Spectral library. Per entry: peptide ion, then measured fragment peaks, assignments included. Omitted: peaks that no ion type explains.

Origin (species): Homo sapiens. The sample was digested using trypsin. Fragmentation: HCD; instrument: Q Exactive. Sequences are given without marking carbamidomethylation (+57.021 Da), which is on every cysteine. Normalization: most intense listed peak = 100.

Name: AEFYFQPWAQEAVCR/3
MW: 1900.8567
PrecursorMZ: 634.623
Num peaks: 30
112.086 10 immonium R-NH3
120.080 100 immonium F
133.043 13 immonium C(cam)
136.075 66 immonium Y
158.092 15 y1-NH3
159.091 64 immonium W
173.091 34 a2
175.118 98 y1
200.103 6 int(AQ)
201.086 32 b2
256.145 12 int(PW-CO)
276.134 11 int(FQ)
283.143 22 int(FY-CO)
284.139 19 int(PW)
311.136 16 int(FY)
318.123 7 y2-NH3
335.147 11 y2
348.154 15 b3
372.677 8 y6-H2O 2+
417.194 6 y7 2+
434.217 14 y3
505.252 24 y4
511.219 9 b4
558.764 45 y9 2+
613.794 6 y10-H2O 2+
745.321 16 y6-NH3
762.349 30 y6
786.336 13 b6
833.388 33 y7
1116.524 21 y9
Posterior probability: 99%

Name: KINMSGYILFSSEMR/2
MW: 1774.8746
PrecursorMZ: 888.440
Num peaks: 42
112.086 10 immonium R-NH3
120.080 39 immonium F
136.075 64 immonium Y
158.092 25 y1-NH3
175.118 81 y1
214.190 20 a2
217.080 8 int(SE)
218.095 20 int(NM-CO)
224.175 32 b2-H2O
228.133 22 int(IN)
233.164 9 int(LF-CO)
242.185 31 b2
246.090 26 int(NM)
261.159 9 int(LF)
289.131 20 y2-NH3
306.158 63 y2
308.123 20 int(SGY)
333.121 7 int(NMS)
334.174 11 int(GYI)
338.218 15 b3-H2O
339.202 22 b3-NH3
356.230 14 b3
421.207 12 int(SGYI)
459.274 9 a4
487.270 10 b4
522.232 14 y4
574.297 11 b5
609.264 33 y5
756.332 42 y6
794.387 11 b7
869.416 68 y7
879.440 19 parent-H2O 2+
907.462 11 b8
982.499 51 y8
1020.555 7 b9
1145.565 26 y9
1202.586 83 y10
1289.616 100 y11
1420.659 35 y12
1517.674 8 y13-NH3
1534.698 91 y13
1647.780 29 y14
Posterior probability: 99%